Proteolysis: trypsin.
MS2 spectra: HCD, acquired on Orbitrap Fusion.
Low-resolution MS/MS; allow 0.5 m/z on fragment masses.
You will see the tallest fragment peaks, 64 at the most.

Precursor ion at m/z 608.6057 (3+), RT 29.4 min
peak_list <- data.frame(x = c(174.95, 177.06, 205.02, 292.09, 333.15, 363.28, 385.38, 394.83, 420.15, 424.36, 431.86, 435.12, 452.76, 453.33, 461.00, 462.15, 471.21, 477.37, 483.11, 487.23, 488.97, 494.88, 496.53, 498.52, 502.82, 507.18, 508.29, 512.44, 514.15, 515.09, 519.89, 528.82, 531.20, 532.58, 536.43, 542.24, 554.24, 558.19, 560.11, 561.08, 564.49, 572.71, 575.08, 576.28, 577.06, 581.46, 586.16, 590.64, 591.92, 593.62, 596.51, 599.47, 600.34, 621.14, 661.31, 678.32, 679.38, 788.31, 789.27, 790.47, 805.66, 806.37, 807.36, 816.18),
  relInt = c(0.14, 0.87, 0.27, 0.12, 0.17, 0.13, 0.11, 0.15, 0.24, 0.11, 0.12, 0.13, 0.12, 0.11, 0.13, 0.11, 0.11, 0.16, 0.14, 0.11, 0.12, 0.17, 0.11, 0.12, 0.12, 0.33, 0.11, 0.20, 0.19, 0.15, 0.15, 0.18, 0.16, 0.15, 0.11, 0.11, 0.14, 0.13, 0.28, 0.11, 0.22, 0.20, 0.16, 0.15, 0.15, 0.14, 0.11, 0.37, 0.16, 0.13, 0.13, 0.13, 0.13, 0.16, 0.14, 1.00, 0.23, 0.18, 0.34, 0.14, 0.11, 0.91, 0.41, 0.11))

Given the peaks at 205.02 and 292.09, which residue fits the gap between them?
The gap equals 87.07 and corresponds to serine (S), which has a residue mass of 87.03.

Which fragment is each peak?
{"y3+ +GTR": 333.15, "y4+ +S": 420.15, "y5+ +S": 507.18, "y6+ +N": 621.14, "y7+ +G": 678.32, "y8+ +Q": 806.37, "y9++ +V": 453.33, "b2+ +GF": 205.02, "b3+ +S": 292.09, "y8-H2O+": 788.31, "y8-NH3+": 789.27, "b7-NH3+": 560.11, "a2+": 177.06, "y5+ 13C": 508.29, "b7-NH3+ 13C": 561.08, "y7+ 13C": 679.38, "y8+ 13C": 807.36}

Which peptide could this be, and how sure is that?
GFSGGGNNNNVQGNSSGTR (prob. 99%)

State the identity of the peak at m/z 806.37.
At m/z 806.37 the ion is y8+, which denotes the last 8 residues (QGNSSGTR), charge 1+.